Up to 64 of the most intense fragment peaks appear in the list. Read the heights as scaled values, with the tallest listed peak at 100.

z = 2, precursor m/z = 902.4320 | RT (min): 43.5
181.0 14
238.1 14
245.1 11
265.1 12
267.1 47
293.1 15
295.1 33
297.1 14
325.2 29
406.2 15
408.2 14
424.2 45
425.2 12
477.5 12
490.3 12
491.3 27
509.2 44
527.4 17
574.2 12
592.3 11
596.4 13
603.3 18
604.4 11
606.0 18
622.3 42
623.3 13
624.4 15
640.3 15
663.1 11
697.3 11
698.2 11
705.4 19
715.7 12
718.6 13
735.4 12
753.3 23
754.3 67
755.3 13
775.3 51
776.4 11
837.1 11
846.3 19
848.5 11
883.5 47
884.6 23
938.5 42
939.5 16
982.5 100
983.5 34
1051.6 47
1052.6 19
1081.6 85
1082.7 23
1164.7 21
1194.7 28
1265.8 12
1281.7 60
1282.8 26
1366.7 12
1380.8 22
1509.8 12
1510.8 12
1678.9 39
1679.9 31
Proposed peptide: MYEVSLVVEGYQSSGR
Posterior probability: 0.99
Protein: Endo-1,4-beta-xylanase (Ccel_0750, B8I7X1); Stretches of unproven order: Y11-R16
Peak annotations: 267.1: a2; 295.1: b2; 406.2: y4 or b3-H2O; 424.2: b3; 425.2: b3+i; 592.3: b5-H2O; 697.3: y6; 705.4: b6-H2O; 754.3: y7; 755.3: y7+i; 837.1: y15^2; 883.5: y8; 884.6: y8+i; 982.5: y9; 983.5: y9+i; 1081.6: y10; 1082.7: y10+i; 1194.7: y11; 1281.7: y12; 1282.8: y12+i; 1380.8: y13; 1509.8: y14; 1510.8: y14+i

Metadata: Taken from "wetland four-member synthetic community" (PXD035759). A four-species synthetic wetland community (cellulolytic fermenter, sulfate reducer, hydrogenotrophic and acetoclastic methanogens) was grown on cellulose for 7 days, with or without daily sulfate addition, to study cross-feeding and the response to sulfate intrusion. Experimental condition: organism: Ruminiclostridium cellulolyticum + Desulfovibrio vulgaris + Methanospirillum hungatei + Methanosaeta concilii; strain: H10 + Hildenborough + JF-1 + GP6; material: cells (quad-culture cell pellet); medium: modified VM medium with 10 g/L cellulose. Proteins were digested with trypsin. Recorded with HCD fragmentation (instrument: LTQ Orbitrap Elite). Fragment m/z values are accurate only to about 0.5.